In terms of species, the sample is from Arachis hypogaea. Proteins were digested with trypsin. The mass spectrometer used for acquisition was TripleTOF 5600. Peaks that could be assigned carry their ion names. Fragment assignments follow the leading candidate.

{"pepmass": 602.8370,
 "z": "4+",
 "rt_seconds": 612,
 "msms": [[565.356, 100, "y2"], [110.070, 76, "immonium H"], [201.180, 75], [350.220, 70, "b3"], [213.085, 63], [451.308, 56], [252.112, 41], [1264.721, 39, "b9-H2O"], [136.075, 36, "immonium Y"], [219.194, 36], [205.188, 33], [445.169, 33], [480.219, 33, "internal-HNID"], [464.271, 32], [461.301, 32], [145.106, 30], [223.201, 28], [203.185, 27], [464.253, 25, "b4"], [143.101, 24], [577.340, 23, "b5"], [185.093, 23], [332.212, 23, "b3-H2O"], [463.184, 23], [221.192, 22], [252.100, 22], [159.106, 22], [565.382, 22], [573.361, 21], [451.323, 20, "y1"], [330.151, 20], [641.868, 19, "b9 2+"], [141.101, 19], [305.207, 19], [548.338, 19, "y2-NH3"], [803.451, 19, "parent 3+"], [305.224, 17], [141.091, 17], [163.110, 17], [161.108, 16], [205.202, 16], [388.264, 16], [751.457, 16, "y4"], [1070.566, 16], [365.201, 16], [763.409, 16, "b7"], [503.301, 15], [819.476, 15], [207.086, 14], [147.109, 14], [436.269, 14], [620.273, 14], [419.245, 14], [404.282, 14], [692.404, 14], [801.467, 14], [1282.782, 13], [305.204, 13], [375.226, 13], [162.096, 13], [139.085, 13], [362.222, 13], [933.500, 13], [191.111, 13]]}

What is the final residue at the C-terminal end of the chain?
It is lysine (K).

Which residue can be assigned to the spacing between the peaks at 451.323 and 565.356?
Delta = 114.033; match: asparagine (N) (residue mass 114.043).

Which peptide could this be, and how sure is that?
LVHNIDASK(itraq8)PDYSVNK(itraq8)
ID confidence: confident, 99%
Not ruled out: none close

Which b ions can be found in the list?
b3, b4, b5, b7 and b9.

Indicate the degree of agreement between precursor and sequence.
The calculated m/z is 602.8403, so the error is -5.5 ppm.